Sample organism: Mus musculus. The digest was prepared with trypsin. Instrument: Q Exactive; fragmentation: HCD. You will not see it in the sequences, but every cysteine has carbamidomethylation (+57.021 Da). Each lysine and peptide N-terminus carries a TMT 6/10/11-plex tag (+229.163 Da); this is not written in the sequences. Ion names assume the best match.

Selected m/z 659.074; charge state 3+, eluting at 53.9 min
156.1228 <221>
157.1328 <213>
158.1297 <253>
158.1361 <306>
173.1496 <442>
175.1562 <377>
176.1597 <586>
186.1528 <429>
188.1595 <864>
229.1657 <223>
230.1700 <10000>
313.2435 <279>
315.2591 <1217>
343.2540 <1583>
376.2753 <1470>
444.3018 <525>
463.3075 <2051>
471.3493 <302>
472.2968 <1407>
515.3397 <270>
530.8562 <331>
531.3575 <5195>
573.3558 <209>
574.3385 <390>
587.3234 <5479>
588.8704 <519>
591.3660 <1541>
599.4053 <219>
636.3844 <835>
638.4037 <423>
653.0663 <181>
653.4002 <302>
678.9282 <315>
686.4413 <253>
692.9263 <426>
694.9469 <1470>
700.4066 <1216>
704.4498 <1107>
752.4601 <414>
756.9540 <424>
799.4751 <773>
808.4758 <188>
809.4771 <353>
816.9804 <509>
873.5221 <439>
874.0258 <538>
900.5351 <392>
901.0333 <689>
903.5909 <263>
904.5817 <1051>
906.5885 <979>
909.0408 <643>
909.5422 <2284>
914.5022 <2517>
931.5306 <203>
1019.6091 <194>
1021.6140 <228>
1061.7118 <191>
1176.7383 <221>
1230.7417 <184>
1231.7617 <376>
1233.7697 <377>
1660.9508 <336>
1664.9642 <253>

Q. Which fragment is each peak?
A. whole tag = 230.1700, a1 = 315.2591, b1 = 343.2540, y1 = 376.2753, a2 = 444.3018, y2 = 463.3075, internal KL = 471.3493, b2 = 472.2968, y5 2+ = 531.3575, y3-H2O = 573.3558, y3-NH3 = 574.3385, b3 = 587.3234, y6 2+ = 588.8704, y3 = 591.3660, internal KLQ = 599.4053, b7 2+ = 636.3844, y7 2+ = 638.4037, precursor-H2O 3+ = 653.0663, precursor-NH3 3+ = 653.4002, y4-H2O = 686.4413, b8 2+ = 692.9263, y8 2+ = 694.9469, b4 = 700.4066, y4 = 704.4498, y9 2+ = 752.4601, b9 2+ = 756.9540, b5 = 799.4751, y10-NH3 2+ = 808.4758, y10 2+ = 816.9804, b6 = 914.5022, y5 = 1061.7118, y6 = 1176.7383

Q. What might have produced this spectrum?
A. LQ(deam)DLVDKLQSK, confident

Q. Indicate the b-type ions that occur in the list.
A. b1, b2, b3, b4, b5, b6, b7, b8 and b9.

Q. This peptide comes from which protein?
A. Myosin-1 (Myh1, Q5SX40), residues 1871 to 1881.

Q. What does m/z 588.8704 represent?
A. m/z 588.8704: y6 2+, the last 6 residues (DKLQSK), charge 2+.

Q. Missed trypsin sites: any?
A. 1 (after K7).